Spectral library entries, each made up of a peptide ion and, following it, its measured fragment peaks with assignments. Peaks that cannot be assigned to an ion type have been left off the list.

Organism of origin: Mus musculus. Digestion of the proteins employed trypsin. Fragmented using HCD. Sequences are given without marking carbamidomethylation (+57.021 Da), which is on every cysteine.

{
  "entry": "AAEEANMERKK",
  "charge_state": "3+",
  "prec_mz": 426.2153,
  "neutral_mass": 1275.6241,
  "msms": [[102.055,363,"imm. E"],[104.053,47,"imm. M"],[112.087,40,"imm. R-NH3"],[115.087,999,"a2"],[129.102,512,"y1-H2O"],[130.086,288,"y1-NH3"],[143.082,460,"b2"],[147.113,265,"y1"],[173.092,339,"internal-AE-CO"],[183.077,67,"internal-AE-H2O"],[186.087,117,"internal-AN"],[201.087,317,"internal-AE"],[231.098,226,"internal-EE-CO"],[241.082,185,"internal-EE-H2O"],[257.197,35,"y2-H2O"],[259.093,167,"internal-EE"],[268.140,16,"internal-ER-H2O"],[275.208,35,"y2"],[285.203,36,"internal-RK"],[286.151,15,"internal-ER"],[297.119,66,"internal-EAN-H2O"],[312.119,49,"internal-AEE-H2O"],[315.129,18,"internal-EAN"],[330.129,92,"internal-AEE"],[337.194,19,"y5-H2O(2+)"],[346.200,55,"y5(2+)"],[394.215,16,"y6-H2O(2+)"],[394.709,71,"y6-NH3(2+)"],[403.222,89,"y6(2+)"],[414.246,51,"internal-ERK"],[414.282,39,"y3-NH3"],[430.229,30,"y7-NH3(2+)"],[431.309,157,"y3"],[438.740,173,"y7(2+)"],[494.256,108,"y8-H2O(2+)"],[503.261,113,"y8(2+)"],[542.340,43,"y4-H2O"],[543.324,36,"y4-NH3"],[545.286,58,"internal-MERK"],[558.778,130,"y9-H2O(2+)"],[560.351,173,"y4"],[567.782,121,"y9(2+)"],[603.301,84,"y10(2+)"],[673.379,18,"y5-H2O"],[674.365,38,"y5-NH3"],[691.392,263,"y5"],[787.419,19,"y6-H2O"],[788.408,93,"y6-NH3"],[805.435,243,"y6"],[859.438,49,"y7-NH3"],[876.472,305,"y7"],[1005.512,83,"y8"]]
}
Confidence in the match: 0.99

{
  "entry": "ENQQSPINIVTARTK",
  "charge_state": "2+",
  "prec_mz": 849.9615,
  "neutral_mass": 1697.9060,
  "msms": [[101.072,400,"imm. Q"],[102.055,88,"a1"],[129.103,180,"y1-H2O"],[130.086,37,"y1-NH3"],[147.113,163,"y1"],[183.149,290,"internal-PI-CO"],[185.092,89,"internal-SP"],[200.139,34,"internal-IN-CO"],[211.144,39,"internal-PI"],[216.098,154,"a2"],[226.082,594,"b2-H2O"],[228.134,32,"internal-IN"],[243.109,243,"internal-NQ"],[244.093,230,"b2"],[248.160,53,"y2"],[257.125,174,"internal-QQ"],[325.187,202,"internal-PIN"],[329.194,31,"internal-TAR"],[344.157,127,"a3"],[354.141,582,"b3-H2O"],[355.124,101,"b3-NH3"],[371.168,145,"internal-NQQ"],[372.151,207,"b3"],[404.262,89,"y3"],[412.220,35,"internal-SPIN"],[438.271,120,"internal-PINI"],[458.197,33,"internal-NQQS"],[475.298,164,"y4"],[482.198,138,"b4-H2O"],[483.184,35,"b4-NH3"],[500.211,32,"b4"],[537.339,47,"internal-PINIV"],[559.320,44,"y5-NH3"],[569.231,205,"b5-H2O"],[576.346,559,"y5"],[655.383,36,"y12-H2O(2+)"],[657.403,51,"y6-H2O"],[658.388,41,"y6-NH3"],[675.415,539,"y6"],[719.910,53,"y13-NH3(2+)"],[788.500,210,"y7"],[885.517,51,"y8-NH3"],[902.542,405,"y8"],[1015.622,103,"y9"],[1095.656,172,"y10-NH3"],[1112.680,999,"y10"],[1199.713,575,"y11"],[1309.756,35,"y12-H2O"],[1310.747,88,"y12-NH3"],[1327.764,166,"y12"]]
}
Confidence in the match: 0.99